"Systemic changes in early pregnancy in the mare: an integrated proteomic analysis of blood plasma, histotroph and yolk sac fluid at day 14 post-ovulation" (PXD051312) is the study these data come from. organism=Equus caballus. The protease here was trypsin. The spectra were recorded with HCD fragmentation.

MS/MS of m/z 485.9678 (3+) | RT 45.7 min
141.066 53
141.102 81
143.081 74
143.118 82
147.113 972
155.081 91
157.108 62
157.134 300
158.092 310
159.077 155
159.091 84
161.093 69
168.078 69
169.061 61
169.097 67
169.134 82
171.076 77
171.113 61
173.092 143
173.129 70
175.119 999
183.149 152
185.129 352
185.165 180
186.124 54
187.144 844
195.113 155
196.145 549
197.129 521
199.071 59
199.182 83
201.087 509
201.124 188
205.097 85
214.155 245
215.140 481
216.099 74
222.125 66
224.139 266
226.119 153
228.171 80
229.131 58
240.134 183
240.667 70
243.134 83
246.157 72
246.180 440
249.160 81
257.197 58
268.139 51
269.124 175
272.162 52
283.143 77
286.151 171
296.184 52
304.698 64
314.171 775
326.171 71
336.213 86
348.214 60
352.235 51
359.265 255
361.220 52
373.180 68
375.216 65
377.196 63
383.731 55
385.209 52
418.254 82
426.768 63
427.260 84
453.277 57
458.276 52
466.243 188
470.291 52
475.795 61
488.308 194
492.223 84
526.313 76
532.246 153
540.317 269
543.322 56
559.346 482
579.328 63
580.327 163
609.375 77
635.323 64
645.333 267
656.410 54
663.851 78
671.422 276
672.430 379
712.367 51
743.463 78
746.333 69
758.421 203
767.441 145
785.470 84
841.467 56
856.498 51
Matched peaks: 147.113 is y1; 314.171 is int LAE; 559.346 is y5; 246.180 is y2; 672.430 is y6; 540.317 is b10-H2O(2+); 224.139 is b2-H2O; 359.265 is y3; 214.155 is a2; 488.308 is y4; 767.441 is b7-NH3; 228.171 is y2-H2O; 743.463 is y7; 609.375 is b5-NH3; 240.667 is b4-H2O(2+); 304.698 is b5-H2O(2+); 475.795 is b9-H2O(2+); 348.214 is b6-H2O(2+); 383.731 is b7-H2O(2+); 385.209 is int ALAE; 272.162 is int SAL; 352.235 is b3-H2O
Hits:
1) QIKKQSALAELVK	99%
Modifications: none | Calculated mass: 1454.8821 Da | Mass error: -0.3 ppm | Matched intensity: 31% | Bond coverage: 7 of 12 | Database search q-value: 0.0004 | Protein's organism: Equus caballus | Precursor neutral mass: 1454.882 Da | Order not shown by the fragments: Q1-S6